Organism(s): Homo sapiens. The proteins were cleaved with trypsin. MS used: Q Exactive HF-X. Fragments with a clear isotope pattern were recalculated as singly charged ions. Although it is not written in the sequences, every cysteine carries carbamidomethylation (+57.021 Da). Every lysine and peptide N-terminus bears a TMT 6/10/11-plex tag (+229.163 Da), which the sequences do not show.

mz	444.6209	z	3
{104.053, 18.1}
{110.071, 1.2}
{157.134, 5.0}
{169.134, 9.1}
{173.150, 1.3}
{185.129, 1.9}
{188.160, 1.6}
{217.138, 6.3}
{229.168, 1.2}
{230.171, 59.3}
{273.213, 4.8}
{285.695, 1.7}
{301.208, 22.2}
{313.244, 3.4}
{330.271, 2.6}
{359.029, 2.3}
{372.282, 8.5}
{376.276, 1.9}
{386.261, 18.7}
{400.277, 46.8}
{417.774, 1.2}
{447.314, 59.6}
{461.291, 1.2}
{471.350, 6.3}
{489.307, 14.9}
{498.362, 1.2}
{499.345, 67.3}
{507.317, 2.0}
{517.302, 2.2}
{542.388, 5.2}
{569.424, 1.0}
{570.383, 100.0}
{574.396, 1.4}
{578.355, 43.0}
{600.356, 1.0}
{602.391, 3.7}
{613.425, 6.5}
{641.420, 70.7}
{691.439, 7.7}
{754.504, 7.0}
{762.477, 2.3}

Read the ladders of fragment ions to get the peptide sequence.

Precursor at m/z 444.6209 and 3+, hence neutral mass 1330.841 Da.

y series, read from the C-terminus, beginning at water plus a proton (19.018):
y2 447.314: +428.296 = a gap that fits A + K(+229.16) (order open)
y3 578.355: +131.041 = M
y4 691.439: +113.084 = L/I
y5 762.477: +71.038 = A
Whole peptide (MH+) minus the last y ion: 569.37 = residues left unassigned

From the N-terminus, the b series, with one proton (1.007) as its origin:
b1 301.208: +300.201 = A with the terminal +229.16
b2 400.277: +99.069 = V
b3 499.345: +99.068 = V
b4 570.383: +71.038 = A
b5 641.420: +71.037 = A
b6 754.504: +113.084 = L/I
Between the last b ion and the whole peptide (MH+ - H2O): 559.33 = residues left unassigned

Result: AVVAALM{428.296}, incomplete where a mass is shown. I and L are not distinguished.

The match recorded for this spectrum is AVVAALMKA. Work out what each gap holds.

428.296: K(tmt)A, 428.295 by calculation
The peptide's calculated mass is 1330.841 Da.

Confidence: 0.99
Peak identities: y2 at 447.314; y3 at 578.355; y4 at 691.439; y5 at 762.477; b1 at 301.208; b2 at 400.277; b3 at 499.345; b4 at 570.383; b5 at 641.420; b6 at 754.504; a1 at 273.213; a2 at 372.282; a3 at 471.350; a4 at 542.388; a5 at 613.425; internal AL-28 at 157.134; internal AL at 185.129; internal MK at 489.307; internal LMK at 602.391; imm. M at 104.053; whole tag at 230.171